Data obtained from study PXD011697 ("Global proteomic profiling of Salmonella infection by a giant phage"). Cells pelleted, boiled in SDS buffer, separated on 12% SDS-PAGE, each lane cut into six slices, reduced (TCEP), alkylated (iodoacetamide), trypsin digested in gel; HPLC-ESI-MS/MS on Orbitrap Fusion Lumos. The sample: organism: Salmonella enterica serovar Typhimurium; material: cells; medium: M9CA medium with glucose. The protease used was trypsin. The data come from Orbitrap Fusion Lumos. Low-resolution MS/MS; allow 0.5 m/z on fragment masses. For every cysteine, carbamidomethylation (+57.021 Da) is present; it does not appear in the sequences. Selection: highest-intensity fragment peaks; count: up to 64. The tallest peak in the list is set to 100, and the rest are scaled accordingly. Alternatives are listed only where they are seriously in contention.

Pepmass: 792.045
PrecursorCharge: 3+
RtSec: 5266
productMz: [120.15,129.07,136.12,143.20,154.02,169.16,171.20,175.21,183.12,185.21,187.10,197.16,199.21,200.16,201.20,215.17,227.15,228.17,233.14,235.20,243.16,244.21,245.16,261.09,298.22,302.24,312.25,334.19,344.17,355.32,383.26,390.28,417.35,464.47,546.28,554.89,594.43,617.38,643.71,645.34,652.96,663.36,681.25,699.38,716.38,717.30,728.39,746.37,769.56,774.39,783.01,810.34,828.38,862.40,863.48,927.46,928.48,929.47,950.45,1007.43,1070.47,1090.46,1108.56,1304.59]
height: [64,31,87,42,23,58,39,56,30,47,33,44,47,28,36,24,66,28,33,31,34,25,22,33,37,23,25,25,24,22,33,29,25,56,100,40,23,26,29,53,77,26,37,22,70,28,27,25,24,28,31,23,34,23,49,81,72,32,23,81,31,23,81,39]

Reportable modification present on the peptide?
Reportable modification: yes; oxidation on M2 and oxidation on M5.

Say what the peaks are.
y4 546.28, Imm-Y 136.12, y9 1007.43, y10 1108.56, y12²⁺ 652.96, y6 716.38, Imm-F 120.15, y1 175.21, y5 645.34, y7 863.48, y10²⁺ 554.89, y12 1304.59, b6 681.25, b7 828.38, y3 383.26, b2 235.20, b9 1070.47, y14²⁺ 774.39, y2 312.25, b7-H2O 810.34, y8 950.45, y6-NH3 699.38

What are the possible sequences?
SM[Oxidation]GEM[Oxidation]LFLEPVTGSFAVYAHR (prob. 0.99)

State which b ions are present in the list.
b2, b6, b7 and b9.

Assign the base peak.
m/z 546.28 = y4; the last 4 residues (YAHR), charge 1+.